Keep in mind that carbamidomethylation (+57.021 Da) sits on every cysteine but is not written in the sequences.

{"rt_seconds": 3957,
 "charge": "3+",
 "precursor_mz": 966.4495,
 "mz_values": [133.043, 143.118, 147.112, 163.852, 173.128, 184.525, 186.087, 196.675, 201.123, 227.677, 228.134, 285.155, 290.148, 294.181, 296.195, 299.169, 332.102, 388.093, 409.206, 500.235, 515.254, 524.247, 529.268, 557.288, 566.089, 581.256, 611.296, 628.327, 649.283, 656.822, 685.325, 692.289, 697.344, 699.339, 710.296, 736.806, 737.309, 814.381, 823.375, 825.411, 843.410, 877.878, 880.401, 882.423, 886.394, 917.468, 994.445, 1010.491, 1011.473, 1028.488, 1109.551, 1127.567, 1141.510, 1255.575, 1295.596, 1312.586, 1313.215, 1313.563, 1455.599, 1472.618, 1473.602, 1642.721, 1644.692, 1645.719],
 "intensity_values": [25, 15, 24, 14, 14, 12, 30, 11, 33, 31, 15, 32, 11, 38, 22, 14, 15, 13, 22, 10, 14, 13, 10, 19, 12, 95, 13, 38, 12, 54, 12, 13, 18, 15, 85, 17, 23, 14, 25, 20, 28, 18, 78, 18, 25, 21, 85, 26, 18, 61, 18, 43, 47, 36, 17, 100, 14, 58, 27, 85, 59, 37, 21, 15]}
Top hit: VTLDQASQGQVQGLCGNFNGLEGDDFK
ID confidence: 99%
Close rivals: -
Modified residues: only the fixed ones
Elemental formula: C122H189N35O45S
Calculated mass: 2896.3298 Da
Precursor mass error: -1.1 ppm
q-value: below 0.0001
Protein's organism: Homo sapiens
Stretches of unproven order: V1-T2, L3-Q5, S7-Q8, G9-Q10, G13-L14, G16-N17, G23-D24
Identified fragments: 1312.586 -> y12, 581.256 -> y5, 1472.618 -> y13, 710.296 -> y6, 994.445 -> y9, 880.401 -> y8, 1028.488 -> b10, 1141.510 -> y10, 1127.567 -> b11, 628.327 -> b6, 294.181 -> y2, 1642.721 -> y15, 201.123 -> b2, 285.155 -> int GQV, 186.087 -> int QG, 843.410 -> b8, 1455.599 -> y13-17, 1010.491 -> b10-18, 823.375 -> y7, 133.043 -> imm. C(cam), 147.112 -> y1, 737.309 -> y13^2 iso1, 296.195 -> b3-18, 409.206 -> y3, 825.411 -> b8-18, 557.288 -> b5, 1109.551 -> b11-18, 882.423 -> b9-18, 1011.473 -> b10-17, 697.344 -> b7-18, 736.806 -> y13^2, 228.134 -> int QV, 332.102 -> int CGN, 173.128 -> a2, 299.169 -> int QGL, 692.289 -> y6-18, 611.296 -> b6-17

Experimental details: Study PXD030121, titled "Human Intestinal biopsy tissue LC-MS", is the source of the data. This one is from Homo sapiens. Recorded for this sample: material: colon biopsy tissue; clinical group: severe ulcerative colitis; treatment: none (no infliximab history). Proteins were cut into peptides with trypsin. These are HCD spectra acquired on Orbitrap Exploris 480.